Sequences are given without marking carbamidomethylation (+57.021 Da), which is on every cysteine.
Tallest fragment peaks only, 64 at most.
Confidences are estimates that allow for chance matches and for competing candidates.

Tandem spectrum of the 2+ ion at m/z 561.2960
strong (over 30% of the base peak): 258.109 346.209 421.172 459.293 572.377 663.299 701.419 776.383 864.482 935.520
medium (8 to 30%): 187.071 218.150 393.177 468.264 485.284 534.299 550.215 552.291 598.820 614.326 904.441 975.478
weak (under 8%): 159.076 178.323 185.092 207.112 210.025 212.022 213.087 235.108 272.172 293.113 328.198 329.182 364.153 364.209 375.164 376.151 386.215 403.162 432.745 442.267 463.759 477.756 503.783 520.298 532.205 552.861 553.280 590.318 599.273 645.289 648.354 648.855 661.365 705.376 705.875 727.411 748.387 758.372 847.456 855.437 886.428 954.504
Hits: {"DAAYEIIQAK": "99%"}
Molecular formula: C50H80N12O17 | Precursor mass error: +0.9 ppm | Protein: L-lactate dehydrogenase 2 (ldh2, P65258) | Taxon: Staphylococcus aureus | Measured neutral mass: 1120.577 Da
Annotation: y_2 at 218.150, y_3 at 346.209, y_4 at 459.293, y_5 at 572.377, y_6 at 701.419, y_7 at 864.482, y_7^2 at 432.745, y_8 at 935.520, y_8^2 at 468.264, y_9^2 at 503.783, b_2 at 187.071, b_3 at 258.109, b_4 at 421.172, b_5 at 550.215, b_6 at 663.299, b_7 at 776.383, b_8 at 904.441, b_9 at 975.478, y_3-H2O at 328.198, y_3-NH3 at 329.182, y_4-NH3 at 442.267, y_7-NH3 at 847.456, b_4-H2O at 403.162, b_5-H2O at 532.205, b_6-H2O at 645.289, b_7-H2O at 758.372, b_8-H2O at 886.428, a_2 at 159.076, a_4 at 393.177, a_7 at 748.387, p-H2O^2 at 552.291, int. AY-CO at 207.112, int. AY at 235.108, int. YE at 293.113, int. AYE at 364.153

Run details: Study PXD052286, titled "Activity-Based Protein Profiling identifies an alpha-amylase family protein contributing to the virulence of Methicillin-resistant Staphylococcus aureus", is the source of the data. Sample origin: Staphylococcus aureus. The protein sample was treated with trypsin for digestion. Measured on LTQ Orbitrap (CID).